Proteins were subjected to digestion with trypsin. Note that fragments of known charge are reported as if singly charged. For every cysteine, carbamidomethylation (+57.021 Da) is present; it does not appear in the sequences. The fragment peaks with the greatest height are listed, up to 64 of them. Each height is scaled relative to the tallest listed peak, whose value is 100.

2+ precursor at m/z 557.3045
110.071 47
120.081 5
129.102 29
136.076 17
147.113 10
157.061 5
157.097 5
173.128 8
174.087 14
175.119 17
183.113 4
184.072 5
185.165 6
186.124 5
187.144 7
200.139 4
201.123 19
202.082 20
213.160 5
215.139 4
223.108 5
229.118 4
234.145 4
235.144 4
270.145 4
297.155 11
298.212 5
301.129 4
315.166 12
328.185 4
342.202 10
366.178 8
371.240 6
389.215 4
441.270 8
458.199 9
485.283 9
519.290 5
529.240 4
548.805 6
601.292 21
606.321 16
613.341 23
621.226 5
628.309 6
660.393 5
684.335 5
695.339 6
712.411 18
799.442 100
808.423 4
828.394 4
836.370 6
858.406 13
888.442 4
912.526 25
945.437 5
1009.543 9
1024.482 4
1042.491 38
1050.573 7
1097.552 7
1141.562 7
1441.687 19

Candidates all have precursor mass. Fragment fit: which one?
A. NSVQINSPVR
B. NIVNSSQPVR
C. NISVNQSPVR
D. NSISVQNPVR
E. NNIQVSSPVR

Selected: D, NSISVQNPVR.

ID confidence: confident
Annotated peaks: {"174.087": "a_2", "175.119": "y_1", "184.072": "b_2-H2O", "202.082": "b_2", "297.155": "b_3-H2O", "315.166": "b_3", "371.240": "y_3", "485.283": "y_4", "613.341": "y_5", "712.411": "y_6", "799.442": "y_7", "912.526": "y_8"}